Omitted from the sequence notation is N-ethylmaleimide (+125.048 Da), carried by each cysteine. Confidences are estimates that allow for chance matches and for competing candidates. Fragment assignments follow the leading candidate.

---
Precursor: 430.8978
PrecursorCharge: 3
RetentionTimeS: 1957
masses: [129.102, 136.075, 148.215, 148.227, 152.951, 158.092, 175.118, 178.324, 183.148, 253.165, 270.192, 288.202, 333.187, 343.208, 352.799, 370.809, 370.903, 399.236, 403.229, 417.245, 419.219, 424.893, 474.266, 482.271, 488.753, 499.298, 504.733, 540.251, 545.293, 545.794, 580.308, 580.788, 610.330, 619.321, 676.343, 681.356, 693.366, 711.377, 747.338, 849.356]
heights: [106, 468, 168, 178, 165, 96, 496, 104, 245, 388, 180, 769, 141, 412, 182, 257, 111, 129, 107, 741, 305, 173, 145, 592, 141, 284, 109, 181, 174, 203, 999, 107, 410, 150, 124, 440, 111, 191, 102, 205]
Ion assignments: y1 175.118; y2 288.202; y3 417.245; y4 580.308; y5 681.356; b2 270.192; b4 482.271; b5 610.330; b6 711.377; y1-NH3 158.092; y3-H2O 399.236; y9-NH3++ 580.788; b2-NH3 253.165; b6-H2O 693.366; precursor-H2O+++ 424.893; imm. Y 136.075
Likeliest peptide: IRPDQTYEIR
Est. probability: 0.99
Alternatives: none
Modifications: none | Calculated mass: 1289.6728 Da | Error: -1.0 ppm | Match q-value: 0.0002 | Neutral mass: 1289.672 Da | Order taken from the database: I1-R2, P3-D4

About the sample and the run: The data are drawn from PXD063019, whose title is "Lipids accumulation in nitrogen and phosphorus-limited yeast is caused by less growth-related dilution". Species in the dataset: Yarrowia lipolytica and Rhodotorula toruloides. The peptides come from proteins digested with trypsin. Tandem mass spectra were obtained by HCD.